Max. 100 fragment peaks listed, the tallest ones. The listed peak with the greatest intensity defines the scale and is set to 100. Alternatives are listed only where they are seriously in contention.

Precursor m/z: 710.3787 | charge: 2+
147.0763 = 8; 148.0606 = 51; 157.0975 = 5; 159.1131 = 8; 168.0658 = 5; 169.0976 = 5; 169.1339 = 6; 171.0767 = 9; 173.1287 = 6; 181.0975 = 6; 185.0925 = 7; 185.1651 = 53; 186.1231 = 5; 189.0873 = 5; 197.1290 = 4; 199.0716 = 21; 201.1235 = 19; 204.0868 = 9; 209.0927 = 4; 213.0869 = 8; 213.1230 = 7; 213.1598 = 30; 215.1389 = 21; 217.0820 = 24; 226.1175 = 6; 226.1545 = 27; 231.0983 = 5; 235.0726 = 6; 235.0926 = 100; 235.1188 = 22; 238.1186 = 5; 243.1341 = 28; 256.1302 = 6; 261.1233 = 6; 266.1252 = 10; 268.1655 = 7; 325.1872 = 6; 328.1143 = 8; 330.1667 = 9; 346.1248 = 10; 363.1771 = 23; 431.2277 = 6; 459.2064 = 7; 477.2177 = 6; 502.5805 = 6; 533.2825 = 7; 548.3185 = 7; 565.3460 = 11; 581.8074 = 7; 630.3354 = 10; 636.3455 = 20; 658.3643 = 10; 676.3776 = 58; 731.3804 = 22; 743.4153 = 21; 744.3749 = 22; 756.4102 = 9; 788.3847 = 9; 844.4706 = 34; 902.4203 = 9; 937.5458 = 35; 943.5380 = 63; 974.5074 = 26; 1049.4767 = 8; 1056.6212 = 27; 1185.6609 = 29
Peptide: LVTPHQPAVLESE 99%
PTMs: none
Elemental formula: C63H102N16O21
Calculated mass: 1418.7405 Da
Precursor mass error: +1.6 ppm
Intensity explained: 65%
Bond coverage: 8 of 12
Source protein: Interferon gamma receptor 1 (Ifngr1, P15261)
Protein positions: 313-325
Measured neutral mass: 1418.743 Da
Annotated peaks:
ion	m/z
y1	148.0606
internal PA	169.0976
internal VT-CO	173.1287
a2	185.1651
internal VT	201.1235
b2	213.1598
internal LE-CO	215.1389
y2-H2O	217.0820
internal QP	226.1175
y2	235.0926
internal PH	235.1188
internal LE	243.1341
internal HQ	266.1252
internal PAV	268.1655
internal LES	330.1667
y3-H2O	346.1248
internal PHQ	363.1771
y4-H2O	459.2064
y4	477.2177
b5	548.3185
internal PHQPAV	630.3354
b6-H2O	658.3643
b6	676.3776
y7	744.3749
b7-NH3	756.4102
b8	844.4706
b9	943.5380
b10	1056.6212
b11	1185.6609

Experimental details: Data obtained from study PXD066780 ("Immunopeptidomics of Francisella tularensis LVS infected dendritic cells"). No protease step here; the peptides were measured undigested. Acquisition was done on Q Exactive.